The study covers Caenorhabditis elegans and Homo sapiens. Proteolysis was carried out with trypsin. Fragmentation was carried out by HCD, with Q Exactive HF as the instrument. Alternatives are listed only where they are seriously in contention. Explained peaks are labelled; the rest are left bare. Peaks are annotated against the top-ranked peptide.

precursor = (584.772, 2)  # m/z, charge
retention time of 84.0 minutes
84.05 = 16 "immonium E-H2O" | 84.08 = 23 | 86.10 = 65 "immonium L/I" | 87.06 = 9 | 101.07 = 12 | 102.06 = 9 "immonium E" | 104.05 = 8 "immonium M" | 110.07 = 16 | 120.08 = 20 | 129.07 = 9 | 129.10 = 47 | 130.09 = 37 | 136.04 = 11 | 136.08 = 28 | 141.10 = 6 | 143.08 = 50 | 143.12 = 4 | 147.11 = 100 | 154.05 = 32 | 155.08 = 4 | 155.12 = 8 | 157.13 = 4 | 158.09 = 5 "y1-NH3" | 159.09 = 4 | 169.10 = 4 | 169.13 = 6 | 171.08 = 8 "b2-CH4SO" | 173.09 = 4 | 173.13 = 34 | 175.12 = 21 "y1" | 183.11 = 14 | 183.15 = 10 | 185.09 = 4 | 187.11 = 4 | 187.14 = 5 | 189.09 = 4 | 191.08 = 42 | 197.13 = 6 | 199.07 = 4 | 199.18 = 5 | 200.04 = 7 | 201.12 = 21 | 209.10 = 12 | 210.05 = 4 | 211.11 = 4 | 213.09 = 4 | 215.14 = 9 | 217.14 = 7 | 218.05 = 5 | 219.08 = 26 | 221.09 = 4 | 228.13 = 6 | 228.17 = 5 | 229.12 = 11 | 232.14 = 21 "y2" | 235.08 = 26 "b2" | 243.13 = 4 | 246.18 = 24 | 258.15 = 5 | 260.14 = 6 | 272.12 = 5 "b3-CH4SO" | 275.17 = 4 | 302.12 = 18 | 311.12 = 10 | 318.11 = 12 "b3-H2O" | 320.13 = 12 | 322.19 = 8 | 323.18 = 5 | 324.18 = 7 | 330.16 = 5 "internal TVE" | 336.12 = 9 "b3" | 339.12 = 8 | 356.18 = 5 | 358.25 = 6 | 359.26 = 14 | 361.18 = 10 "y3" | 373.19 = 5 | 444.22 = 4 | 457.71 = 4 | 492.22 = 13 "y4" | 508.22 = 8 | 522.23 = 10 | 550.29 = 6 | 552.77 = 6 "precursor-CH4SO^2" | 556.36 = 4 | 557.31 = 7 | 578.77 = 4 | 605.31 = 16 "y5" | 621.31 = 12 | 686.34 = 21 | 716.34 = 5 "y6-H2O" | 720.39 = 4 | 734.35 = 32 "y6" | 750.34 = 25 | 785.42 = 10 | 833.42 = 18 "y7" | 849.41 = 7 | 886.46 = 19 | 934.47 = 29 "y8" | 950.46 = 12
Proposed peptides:
1) SM[+15.9949]TVEIMEGR, probability 99%
Share of listed intensity explained: 25% | Backbone bonds with an ion: 8 of 9 | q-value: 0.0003 | Protein's organism: Caenorhabditis elegans | Measured neutral mass: 1167.529 Da | Order taken from the database: S1-M2